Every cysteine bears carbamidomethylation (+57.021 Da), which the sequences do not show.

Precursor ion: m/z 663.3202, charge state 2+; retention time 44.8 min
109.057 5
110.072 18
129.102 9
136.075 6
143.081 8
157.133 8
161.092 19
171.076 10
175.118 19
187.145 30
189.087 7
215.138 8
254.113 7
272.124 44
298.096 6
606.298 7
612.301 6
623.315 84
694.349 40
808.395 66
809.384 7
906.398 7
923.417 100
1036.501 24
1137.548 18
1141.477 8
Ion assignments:
* 175.118 = y1
* 623.315 = y5
* 694.349 = y6
* 808.395 = y7
* 923.417 = y8
* 1036.501 = y9
* 1137.548 = y10
* 189.087 = b2
* 906.398 = y8-NH3
* 171.076 = b2-H2O
* 272.124 = b3-H2O
* 161.092 = a2
* 187.145 = int(TI-CO)
* 215.138 = int(TI)
* 136.075 = imm. Y
Matches:
1. TSTIDNAPSTYR, probability 99%
PTMs: none | Chemical formula: C55H88N16O22 | Precursor error: -0.0 ppm | Matched intensity: 85% | Backbone bonds with an ion: 7 of 11 | Protein match: Early transcribed membrane protein (PBANKA_0501100, A0A509AGP4) | Observed mass: 1324.626 Da | Residues the ladder does not order: T1-S2, P8-Y11

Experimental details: The protein sample was treated with trypsin for digestion. Measured on Q Exactive Plus.